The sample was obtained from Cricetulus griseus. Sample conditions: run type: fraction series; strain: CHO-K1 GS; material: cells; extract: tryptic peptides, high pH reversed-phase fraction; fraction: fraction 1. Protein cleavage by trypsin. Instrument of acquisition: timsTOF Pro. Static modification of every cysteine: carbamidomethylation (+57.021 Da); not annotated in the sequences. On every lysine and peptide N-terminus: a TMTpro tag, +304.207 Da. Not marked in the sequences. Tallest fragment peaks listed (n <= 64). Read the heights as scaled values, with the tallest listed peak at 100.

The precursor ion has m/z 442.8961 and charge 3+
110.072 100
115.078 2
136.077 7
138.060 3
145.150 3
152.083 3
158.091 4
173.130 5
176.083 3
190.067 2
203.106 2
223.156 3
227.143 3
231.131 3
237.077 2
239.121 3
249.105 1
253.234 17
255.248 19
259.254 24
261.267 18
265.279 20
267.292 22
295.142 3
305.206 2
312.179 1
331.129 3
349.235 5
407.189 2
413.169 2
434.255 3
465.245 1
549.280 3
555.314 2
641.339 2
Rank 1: EDHSLEHR
ID confidence: fairly confident, 95%
Chemical formula: C49[13C]7H88N16[15N]2O19
Cleavages seen: 4 of 7
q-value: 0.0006
Source protein: Gamma-aminobutyric acid receptor-associated protein-like 2 isoform X1 (Gabarapl2, A0A9J7K788)
Protein positions: 7-14
Protein's organism: Cricetulus griseus
Order taken from the database: S4-E6, H7-R8
Annotation: 110.072 Imm-H; 158.091 y1-NH3; 312.179 y2; 434.255 b1; 549.280 b2; 641.339 y5